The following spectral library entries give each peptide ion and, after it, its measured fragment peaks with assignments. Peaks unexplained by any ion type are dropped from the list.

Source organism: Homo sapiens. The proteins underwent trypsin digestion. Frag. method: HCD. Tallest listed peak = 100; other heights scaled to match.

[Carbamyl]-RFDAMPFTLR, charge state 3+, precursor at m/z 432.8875
120.081 ... 8 = imm F
158.092 ... 6 = y1-NH3
175.119 ... 25 = y1
217.133 ... 16 = PF-CO internal
245.127 ... 9 = PF internal
288.203 ... 7 = y2
317.187 ... 13 = y5^2+
346.174 ... 9 = PFT internal
389.249 ... 28 = y3
445.181 ... 20 = b3-NH3
462.207 ... 89 = b3
505.250 ... 11 = a4
516.219 ... 12 = b4-NH3
518.309 ... 5 = y4-H2O
533.244 ... 92 = b4
536.317 ... 47 = y4
616.348 ... 7 = y5-NH3
633.369 ... 100 = y5
636.288 ... 16 = a5
664.284 ... 23 = b5
Posterior probability: 0.99

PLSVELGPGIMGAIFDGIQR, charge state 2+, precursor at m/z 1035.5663
120.082 ... 12 = imm F
155.083 ... 12 = GP internal
159.114 ... 19 = SV-CO internal
175.120 ... 13 = y1
183.151 ... 40 = a2
187.109 ... 21 = SV internal
201.125 ... 6 = LS internal
211.147 ... 39 = b2
280.168 ... 33 = b3-H2O
298.179 ... 25 = b3
316.152 ... 11 = SVE internal
379.237 ... 13 = b4-H2O
397.251 ... 11 = b4
473.287 ... 100 = y4
508.284 ... 7 = b5-H2O
526.291 ... 21 = b5
639.376 ... 6 = b6
735.382 ... 18 = y6
848.468 ... 6 = y7
976.530 ... 25 = y9
1107.577 ... 42 = y10
1220.657 ... 6 = y11
1277.663 ... 10 = y12
1374.733 ... 51 = y13
1431.753 ... 63 = y14
1544.831 ... 25 = y15
1673.869 ... 6 = y16
Posterior probability: 0.99